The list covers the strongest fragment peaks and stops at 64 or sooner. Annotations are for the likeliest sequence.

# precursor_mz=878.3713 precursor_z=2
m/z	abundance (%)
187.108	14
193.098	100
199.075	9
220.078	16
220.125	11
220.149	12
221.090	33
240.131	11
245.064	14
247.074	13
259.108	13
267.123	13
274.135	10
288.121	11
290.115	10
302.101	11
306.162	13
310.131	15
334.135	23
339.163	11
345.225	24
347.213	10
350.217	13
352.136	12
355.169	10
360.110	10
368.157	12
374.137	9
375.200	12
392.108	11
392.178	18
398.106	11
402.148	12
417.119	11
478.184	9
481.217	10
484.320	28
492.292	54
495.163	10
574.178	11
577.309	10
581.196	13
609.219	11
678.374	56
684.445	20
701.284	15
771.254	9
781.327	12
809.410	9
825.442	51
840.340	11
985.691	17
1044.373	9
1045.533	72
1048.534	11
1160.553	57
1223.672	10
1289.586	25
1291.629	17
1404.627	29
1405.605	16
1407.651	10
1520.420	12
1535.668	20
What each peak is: 193.10 is a2, 221.09 is b2, 247.07 is internal-MD, 302.10 is internal-EDG, 345.23 is y3, 352.14 is b3, 492.29 is y4, 678.37 is y5, 825.44 is y6, 1045.53 is y8, 1160.55 is y9, 1289.59 is y10, 1404.63 is y11, 1535.67 is y12
Shortlist:
* GYMDEDGYFWFVAR 99%
Formula: C83H106N18O23S | Theoretical neutral mass: 1754.7399 Da | Intensity explained: 47% | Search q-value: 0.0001 | Protein match: Acyl-coenzyme A synthetase ACSM3, mitochondrial (Acsm3, Q6SKG1) | Protein positions: 457-470 | Taxon: Rattus norvegicus | Precursor neutral mass: 1754.728 Da

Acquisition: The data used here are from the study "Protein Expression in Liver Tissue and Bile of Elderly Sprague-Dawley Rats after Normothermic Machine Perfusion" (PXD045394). The sample under study is from Rattus norvegicus. Digest: trypsin. Data acquired on impact II.